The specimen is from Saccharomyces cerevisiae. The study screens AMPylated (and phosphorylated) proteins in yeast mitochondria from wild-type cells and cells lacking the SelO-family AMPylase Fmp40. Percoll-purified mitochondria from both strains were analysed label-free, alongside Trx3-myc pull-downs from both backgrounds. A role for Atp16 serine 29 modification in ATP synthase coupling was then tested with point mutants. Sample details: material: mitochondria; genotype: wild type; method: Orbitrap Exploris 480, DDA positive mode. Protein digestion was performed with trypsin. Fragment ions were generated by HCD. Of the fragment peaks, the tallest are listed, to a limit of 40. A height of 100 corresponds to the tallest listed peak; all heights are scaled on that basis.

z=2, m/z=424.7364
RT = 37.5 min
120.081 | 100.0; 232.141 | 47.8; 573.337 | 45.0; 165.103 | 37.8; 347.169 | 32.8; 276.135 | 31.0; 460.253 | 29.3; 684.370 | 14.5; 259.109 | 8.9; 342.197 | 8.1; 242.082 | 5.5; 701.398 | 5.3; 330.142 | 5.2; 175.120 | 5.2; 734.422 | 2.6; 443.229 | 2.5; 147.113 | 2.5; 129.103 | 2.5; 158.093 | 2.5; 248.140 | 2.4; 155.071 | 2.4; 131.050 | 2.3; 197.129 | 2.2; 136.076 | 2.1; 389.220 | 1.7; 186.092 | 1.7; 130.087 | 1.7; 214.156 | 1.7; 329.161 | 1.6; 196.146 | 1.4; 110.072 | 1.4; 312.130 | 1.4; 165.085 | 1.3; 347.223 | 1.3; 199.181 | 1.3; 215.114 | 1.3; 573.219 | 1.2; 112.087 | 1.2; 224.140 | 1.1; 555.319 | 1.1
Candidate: FQILN(+0.98)GR - very strong
Modified residues: deamidation on N5
Elemental formula: C38H61N11O11
Error: +3.6 ppm
Backbone bonds with an ion: 6 of 6
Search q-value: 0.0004
Species: Saccharomyces cerevisiae
Precursor neutral mass: 847.458 Da
Residues whose order the peaks leave open: none
Peak annotations: 175.120 -> y1, 232.141 -> y2, 347.169 -> y3, 460.253 -> y4, 573.337 -> y5, 701.398 -> y6, 276.135 -> b2, 389.220 -> b3, 158.093 -> y1-NH3, 215.114 -> y2-NH3, 329.161 -> y3-H2O, 330.142 -> y3-NH3, 443.229 -> y4-NH3, 684.370 -> y6-NH3, 259.109 -> b2-NH3, 248.140 -> a2, 112.087 -> R-NH3 immonium, 120.081 -> F immonium